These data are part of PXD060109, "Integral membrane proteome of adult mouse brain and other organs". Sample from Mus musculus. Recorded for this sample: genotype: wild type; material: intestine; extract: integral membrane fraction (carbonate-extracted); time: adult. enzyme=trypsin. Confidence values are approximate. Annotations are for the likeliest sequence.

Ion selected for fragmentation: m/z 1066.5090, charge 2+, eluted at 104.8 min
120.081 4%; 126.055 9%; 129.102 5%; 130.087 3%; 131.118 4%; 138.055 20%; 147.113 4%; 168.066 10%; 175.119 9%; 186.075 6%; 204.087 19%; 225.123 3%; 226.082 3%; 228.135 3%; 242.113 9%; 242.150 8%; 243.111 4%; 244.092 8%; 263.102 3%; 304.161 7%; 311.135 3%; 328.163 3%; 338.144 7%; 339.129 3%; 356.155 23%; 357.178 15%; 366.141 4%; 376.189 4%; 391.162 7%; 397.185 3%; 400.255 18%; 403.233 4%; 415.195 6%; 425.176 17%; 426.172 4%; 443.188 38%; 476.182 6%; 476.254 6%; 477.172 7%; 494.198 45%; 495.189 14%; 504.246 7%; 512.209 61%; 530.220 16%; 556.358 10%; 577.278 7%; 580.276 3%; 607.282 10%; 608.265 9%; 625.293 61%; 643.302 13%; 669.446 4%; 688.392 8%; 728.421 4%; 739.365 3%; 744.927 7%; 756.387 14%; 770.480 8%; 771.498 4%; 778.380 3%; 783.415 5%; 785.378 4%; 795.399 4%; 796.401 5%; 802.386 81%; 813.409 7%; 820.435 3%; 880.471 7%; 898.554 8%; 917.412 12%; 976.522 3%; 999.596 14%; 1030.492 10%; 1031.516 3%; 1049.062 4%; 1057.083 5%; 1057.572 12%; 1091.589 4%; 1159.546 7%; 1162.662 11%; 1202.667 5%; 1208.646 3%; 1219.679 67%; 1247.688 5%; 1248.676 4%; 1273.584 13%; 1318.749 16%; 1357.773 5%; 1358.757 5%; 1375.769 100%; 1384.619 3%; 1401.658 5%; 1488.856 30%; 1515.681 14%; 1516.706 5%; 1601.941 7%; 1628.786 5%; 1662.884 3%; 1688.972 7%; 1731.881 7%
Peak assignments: y1 175.119, y2 304.161, y3 403.233, y4 577.278, y6 802.386, y7 917.412, y8 1030.492, y9 1159.546, y9^2 580.276, y10 1273.584, y11 1401.658, y12 1515.681, y13 1628.786, b2 242.150, b3 357.178, b4 504.246, y11-NH3 1384.619, b2-NH3 225.123, a4 476.254, immonium F 120.081
Matches:
* IQDFLNQNELDPQC[Propionamide]VER	90%
Theoretical neutral mass: 2131.0004 Da; Matched intensity: 20%; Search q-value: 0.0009; Organism: Mus musculus; Order not fixed by the main ion series: I1-Q2, P12-Q13